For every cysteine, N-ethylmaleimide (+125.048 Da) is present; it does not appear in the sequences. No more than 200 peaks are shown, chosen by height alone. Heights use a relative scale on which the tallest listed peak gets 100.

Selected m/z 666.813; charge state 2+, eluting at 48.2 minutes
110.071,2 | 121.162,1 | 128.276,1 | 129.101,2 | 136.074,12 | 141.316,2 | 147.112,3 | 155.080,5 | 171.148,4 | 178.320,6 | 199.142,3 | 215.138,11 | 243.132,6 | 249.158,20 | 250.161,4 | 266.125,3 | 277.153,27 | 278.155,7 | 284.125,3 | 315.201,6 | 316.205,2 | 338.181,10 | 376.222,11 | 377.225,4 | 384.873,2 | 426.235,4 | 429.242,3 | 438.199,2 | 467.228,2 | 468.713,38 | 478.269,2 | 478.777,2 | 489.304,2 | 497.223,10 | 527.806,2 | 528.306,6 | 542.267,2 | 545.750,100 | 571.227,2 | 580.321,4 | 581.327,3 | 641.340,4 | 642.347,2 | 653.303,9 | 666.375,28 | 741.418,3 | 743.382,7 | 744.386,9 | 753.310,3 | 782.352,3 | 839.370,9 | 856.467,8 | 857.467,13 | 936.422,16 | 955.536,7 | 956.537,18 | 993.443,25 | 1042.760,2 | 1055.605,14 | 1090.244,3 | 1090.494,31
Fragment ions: 136.07 -> immonium Y; 155.08 -> int. PG; 215.14 -> a2; 243.13 -> b2; 284.13 -> int. EPG; 338.18 -> y2; 438.20 -> int. PGPGE; 467.23 -> y3; 468.71 -> y7²⁺; 497.22 -> y8²⁺; 545.75 -> y9²⁺; 653.30 -> y4; 782.35 -> y5; 839.37 -> y6; 936.42 -> y7; 993.44 -> y8; 1090.49 -> y9
First choice: LEPGPGEWEYR
Match confidence: very high
Mods: none | Monoisotopic mass: 1331.6146 Da | Bonds covered: 8 of 10 | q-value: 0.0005 | Observed mass: 1331.611 Da | Residues whose order the peaks leave open: L1-E2, Y10-R11
Probably co-isolated: YLVVLYHQPAK/2 at m/z 665.88, with 147.11 -> y1; 277.15 -> b2; 315.20 -> y3; 376.22 -> b3; 580.32 -> y5; 743.38 -> y6; 856.47 -> y7; 955.54 -> y8

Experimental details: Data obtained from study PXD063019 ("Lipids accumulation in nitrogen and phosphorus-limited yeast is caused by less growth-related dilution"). The study's record names Yarrowia lipolytica and Rhodotorula toruloides. Conditions of this sample: strain: IFO0880; material: cells; method: label-free data-dependent acquisition, Orbitrap Fusion Lumos. The proteins were cleaved with trypsin. The data were collected using HCD fragmentation.